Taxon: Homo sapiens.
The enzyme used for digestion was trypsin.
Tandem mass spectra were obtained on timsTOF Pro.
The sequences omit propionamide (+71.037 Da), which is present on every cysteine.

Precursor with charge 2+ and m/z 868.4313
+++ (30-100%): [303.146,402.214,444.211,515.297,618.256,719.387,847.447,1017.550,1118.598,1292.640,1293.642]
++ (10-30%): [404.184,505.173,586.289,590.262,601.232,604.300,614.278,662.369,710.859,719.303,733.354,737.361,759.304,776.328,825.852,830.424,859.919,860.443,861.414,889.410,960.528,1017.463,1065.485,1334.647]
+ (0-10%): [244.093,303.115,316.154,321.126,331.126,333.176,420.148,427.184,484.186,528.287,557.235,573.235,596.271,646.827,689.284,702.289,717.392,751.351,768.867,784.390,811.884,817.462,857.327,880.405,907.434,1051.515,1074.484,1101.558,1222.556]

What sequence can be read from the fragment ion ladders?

The precursor at m/z 868.4313, charge 2+, has a neutral mass of 1734.848 Da.

y ladder, starting at 19.018 for water plus a proton, read from the C-terminus:
y2 303.146: +284.128 = a gap consistent with F + H
y3 402.214: +99.068 = V
y4 515.297: +113.083 = L/I
y5 662.369: +147.072 = F
y6 719.387: +57.018 = G
y7 847.447: +128.060 = Q
y8 960.528: +113.081 = L/I
y9 1017.550: +57.022 = G
y10 1118.598: +101.048 = T
y11 1292.640: +174.042 = C(+71.04)
Last y -> MH+ (whole peptide): 443.22 = residues not identified by this step

b fragments, read from the N-terminus, starting with one proton (1.007):
b ion 316.154: +315.147 = residues not identified by this step
b ion 444.211: +128.057 = Q
b ion 618.256: +174.045 = C(+71.04)
b ion 719.303: +101.047 = T
b ion 776.328: +57.025 = G
b ion 889.410: +113.082 = L/I
b ion 1017.463: +128.053 = Q
b ion 1074.484: +57.021 = G
b ion 1334.647: +260.163 = a gap consistent with F + L/I
Spacing between the final b ion and MH+ minus water: 383.20 = residues not identified by this step

So far the sequence reads {315.147}QCTGLQGFLV{284.128}, with masses in place of the unread parts. I and L are not distinguished.

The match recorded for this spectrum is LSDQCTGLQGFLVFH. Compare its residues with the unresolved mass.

LSD weighs 315.143, for the gap of 315.147.
FH weighs 284.127, for the gap of 284.128.
The peptide's calculated mass is 1734.840 Da.

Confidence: 0.99
Ion assignments:
303.146,y2
402.214,y3
515.297,y4
662.369,y5
719.387,y6
847.447,y7
960.528,y8
1017.550,y9
1118.598,y10
1292.640,y11
646.827,y11++
710.859,y12++
811.884,y14++
316.154,b3
444.211,b4
618.256,b5
719.303,b6
776.328,b7
889.410,b8
1017.463,b9
1074.484,b10
1334.647,b12
830.424,y7-NH3
1101.558,y10-NH3
427.184,b4-NH3
601.232,b5-NH3
702.289,b6-NH3
759.304,b7-NH3
590.262,a5
861.414,a8
859.919,parent-NH3++
244.093,int. DQ
303.115,int. QC
331.126,int. SDQ
505.173,int. SDQC
1293.642,y11 isotope